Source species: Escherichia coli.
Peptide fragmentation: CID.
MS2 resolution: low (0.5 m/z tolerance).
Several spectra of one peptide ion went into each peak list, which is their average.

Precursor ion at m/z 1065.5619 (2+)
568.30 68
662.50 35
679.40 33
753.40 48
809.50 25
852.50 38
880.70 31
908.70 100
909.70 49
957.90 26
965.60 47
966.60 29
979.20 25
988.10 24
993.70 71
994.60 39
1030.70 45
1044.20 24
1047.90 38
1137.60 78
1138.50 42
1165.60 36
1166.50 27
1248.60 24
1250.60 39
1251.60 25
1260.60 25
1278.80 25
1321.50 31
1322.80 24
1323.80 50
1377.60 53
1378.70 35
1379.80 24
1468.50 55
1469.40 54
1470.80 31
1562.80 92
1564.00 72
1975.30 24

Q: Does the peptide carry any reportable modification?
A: No, none to report.

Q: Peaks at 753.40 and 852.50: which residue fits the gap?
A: The gap amounts to 99.10; the matching residue is valine (V) at residue mass 99.07.

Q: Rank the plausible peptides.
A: TNVPHIFAIGDIVGQPMLAH
Match probability: 99%

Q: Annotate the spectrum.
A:
  908.70 y17^2+
  1562.80 b15
  1137.60 y11
  1564.00 b15 iso1
  993.70 b9
  568.30 y5
  1468.50 y14
  1469.40 y14 iso1
  1377.60 b13
  753.40 y7
  965.60 y9
  1138.50 y11 iso1
  994.60 b9 iso1
  1250.60 y12
  852.50 y8
  1165.60 b11
  662.50 b6
  1378.70 b13 iso1
  880.70 b8
  1321.50 y13
  966.60 y9 iso1
  1166.50 b11 iso1
  957.90 y18^2+
  979.20 b19-H2O^2+
  1251.60 y12 iso1
  1260.60 b12-H2O
  1278.80 b12
  809.50 b7
  1975.30 b19
  988.10 b19^2+